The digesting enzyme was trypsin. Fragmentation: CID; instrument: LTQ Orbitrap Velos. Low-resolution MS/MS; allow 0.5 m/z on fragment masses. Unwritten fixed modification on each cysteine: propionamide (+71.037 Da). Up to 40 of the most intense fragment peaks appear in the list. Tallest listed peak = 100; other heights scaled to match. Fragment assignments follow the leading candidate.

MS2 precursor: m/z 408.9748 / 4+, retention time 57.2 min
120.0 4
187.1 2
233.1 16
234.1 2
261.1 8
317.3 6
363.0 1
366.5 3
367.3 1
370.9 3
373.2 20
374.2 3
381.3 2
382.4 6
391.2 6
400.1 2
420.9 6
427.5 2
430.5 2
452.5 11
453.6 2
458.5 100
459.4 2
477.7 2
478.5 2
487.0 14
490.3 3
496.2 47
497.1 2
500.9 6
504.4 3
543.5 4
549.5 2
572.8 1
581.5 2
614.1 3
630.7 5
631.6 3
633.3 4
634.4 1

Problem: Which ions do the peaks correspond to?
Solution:
- y3 +PEK, 373.2
- y5 +PY, 633.3
- y8(2+) +FKV, 504.4
- y11(3+) +LDH, 458.5
- y12(3+) +L, 496.2
- b2 +FL, 261.1
- b8(2+), 500.9
- b9(2+) +P, 549.5
- y11-H2O(3+), 452.5
- a2, 233.1
- y5 iso1, 634.4

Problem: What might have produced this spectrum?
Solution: FLLDHFKVPYPEK
Match confidence: 0.99

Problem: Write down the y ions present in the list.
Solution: y3, y5, y8, y11 and y12.

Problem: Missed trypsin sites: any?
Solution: The sequence shows 1: after K7.

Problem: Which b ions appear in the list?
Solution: b2, b8 and b9.

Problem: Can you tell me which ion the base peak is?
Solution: The peak at m/z 458.5 is y11(3+): the last 11 residues (LDHFKVPYPEK), charge 3+.